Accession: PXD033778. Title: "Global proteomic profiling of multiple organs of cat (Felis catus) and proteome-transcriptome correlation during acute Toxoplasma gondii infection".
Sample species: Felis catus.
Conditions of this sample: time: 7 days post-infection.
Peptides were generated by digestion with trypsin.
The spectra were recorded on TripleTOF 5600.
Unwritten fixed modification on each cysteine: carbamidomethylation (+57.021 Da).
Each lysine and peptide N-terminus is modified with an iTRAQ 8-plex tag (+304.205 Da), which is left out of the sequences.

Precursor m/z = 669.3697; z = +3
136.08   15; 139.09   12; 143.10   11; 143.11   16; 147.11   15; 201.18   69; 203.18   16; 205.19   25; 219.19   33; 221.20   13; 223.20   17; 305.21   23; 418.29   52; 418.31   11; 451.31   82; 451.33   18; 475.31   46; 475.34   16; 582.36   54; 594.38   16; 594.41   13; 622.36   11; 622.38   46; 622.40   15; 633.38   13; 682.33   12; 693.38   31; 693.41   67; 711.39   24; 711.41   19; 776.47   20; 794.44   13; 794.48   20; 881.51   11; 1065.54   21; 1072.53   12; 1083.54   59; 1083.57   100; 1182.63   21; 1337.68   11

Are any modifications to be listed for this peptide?
No, none to report.

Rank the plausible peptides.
{"LGFATSSDVIEMK": 0.99}

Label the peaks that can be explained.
{"305.21": "tag ion", "418.29": "b1", "451.31": "y1", "475.31": "b2", "582.36": "y2", "622.38": "b3", "693.38": "y3-H2O", "693.41": "b4", "711.41": "y3", "776.47": "b5-H2O", "794.48": "b5", "881.51": "b6", "1065.54": "b8-H2O", "1083.57": "b8", "1182.63": "b9"}

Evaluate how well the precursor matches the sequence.
The calculated m/z equals 669.3745; accordingly, the error equals -7.1 ppm.

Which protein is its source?
Mtr4 exosome RNA helicase (MTREX, A0ABI7Z826), residues 861 to 873.